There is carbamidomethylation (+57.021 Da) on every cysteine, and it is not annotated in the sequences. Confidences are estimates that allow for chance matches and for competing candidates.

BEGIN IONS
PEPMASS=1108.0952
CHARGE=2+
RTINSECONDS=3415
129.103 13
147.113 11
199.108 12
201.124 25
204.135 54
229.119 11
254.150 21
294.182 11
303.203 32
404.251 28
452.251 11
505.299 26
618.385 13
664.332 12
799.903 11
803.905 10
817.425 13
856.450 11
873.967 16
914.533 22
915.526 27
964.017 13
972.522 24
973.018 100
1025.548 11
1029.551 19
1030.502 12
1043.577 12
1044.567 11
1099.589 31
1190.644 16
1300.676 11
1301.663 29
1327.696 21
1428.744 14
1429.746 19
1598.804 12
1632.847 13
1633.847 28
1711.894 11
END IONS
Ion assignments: 147.11: y1, 204.14: y2, 303.20: y3, 404.25: y4, 505.30: y5, 618.39: y6, 914.53: y9, 1043.58: y10, 1190.64: y11, 1327.70: y12, 1428.74: y13, 1632.85: y15, 972.52: y18²⁺, 1025.55: b10, 1301.66: b12, 129.10: y1-H2O, 254.15: b3-H2O, 452.25: b5-H2O, 1099.59: precursor-NH3²⁺, 199.11: internal-PT, 201.12: internal-SL, 1429.75: y13 iso1
Rank 1: ASLPTLGFTHFQ(+0.98)PAQLTTVGK
Estimated probability: 65%
Close rivals: ASLPTLGFTHFQPAQ(+0.98)LTTVGK (30%)
The site of the modification is ambiguous.

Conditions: The sample was obtained from Homo sapiens. enzyme=trypsin. Tandem mass spectra were obtained on Q Exactive by means of HCD fragmentation.